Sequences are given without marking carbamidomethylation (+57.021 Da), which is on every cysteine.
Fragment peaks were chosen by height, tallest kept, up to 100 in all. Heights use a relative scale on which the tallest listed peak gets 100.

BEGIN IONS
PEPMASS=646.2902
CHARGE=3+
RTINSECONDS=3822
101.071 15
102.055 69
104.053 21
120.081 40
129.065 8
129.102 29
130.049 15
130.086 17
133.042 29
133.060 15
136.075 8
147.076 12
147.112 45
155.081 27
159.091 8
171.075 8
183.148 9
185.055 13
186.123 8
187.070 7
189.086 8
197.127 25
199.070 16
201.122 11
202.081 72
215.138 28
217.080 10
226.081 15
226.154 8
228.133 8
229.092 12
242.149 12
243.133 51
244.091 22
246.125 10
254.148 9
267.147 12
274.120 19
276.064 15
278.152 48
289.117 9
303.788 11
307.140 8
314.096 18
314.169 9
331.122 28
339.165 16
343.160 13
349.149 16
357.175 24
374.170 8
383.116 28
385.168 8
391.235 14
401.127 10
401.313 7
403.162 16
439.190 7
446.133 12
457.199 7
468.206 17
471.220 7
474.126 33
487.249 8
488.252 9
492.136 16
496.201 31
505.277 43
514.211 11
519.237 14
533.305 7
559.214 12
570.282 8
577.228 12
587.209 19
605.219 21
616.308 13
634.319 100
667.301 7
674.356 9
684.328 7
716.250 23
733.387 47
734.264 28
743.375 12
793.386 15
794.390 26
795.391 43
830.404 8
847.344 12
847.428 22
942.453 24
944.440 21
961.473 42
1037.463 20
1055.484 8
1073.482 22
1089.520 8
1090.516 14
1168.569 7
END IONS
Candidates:
#1 ESDCIELENNVENLMK | secure
Error: -3.4 ppm
Bonds covered: 13 of 15
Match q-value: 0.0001
Protein match: Myosin heavy chain, striated muscle-like isoform X1 (LOC116299520, A0A6P8IE54)
Measured neutral mass: 1935.849 Da
Assignments:
102.06: a1
104.05: imm M
129.10: y1-H2O
130.09: y1-NH3
133.04: imm C(cam)
147.11: y1
189.09: a2
199.07: b2-H2O
215.14: internal-IE-CO
217.08: b2
226.08: internal-EN-H2O
228.13: internal-NL
229.09: internal-NN
243.13: internal-IE
244.09: internal-EN
246.13: internal-CI-CO
274.12: internal-CI
276.06: internal-DC
278.15: y2
314.10: b3-H2O
339.17: internal-LEN-H2O
343.16: internal-NVE
357.18: internal-LEN
391.24: y3
403.16: internal-CIE
457.20: internal-ENNV
471.22: internal-LENN
474.13: b4-H2O
488.25: y4-NH3
492.14: b4
505.28: y4
577.23: a5
587.21: b5-H2O
605.22: b5
616.31: y5-H2O
634.32: y5
716.25: b6-H2O
733.39: y6
734.26: b6
830.40: y7-NH3
847.34: b7
847.43: y7
944.44: y8-NH3
961.47: y8
1073.48: y9-NH3
1090.52: y9

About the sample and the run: The sample was prepared from Actinia fragacea. Recorded for this sample: extract: SDT buffer protein extract, trypsin digest. Protein cleavage by trypsin. Fragmentation: HCD; instrument: Q Exactive HF.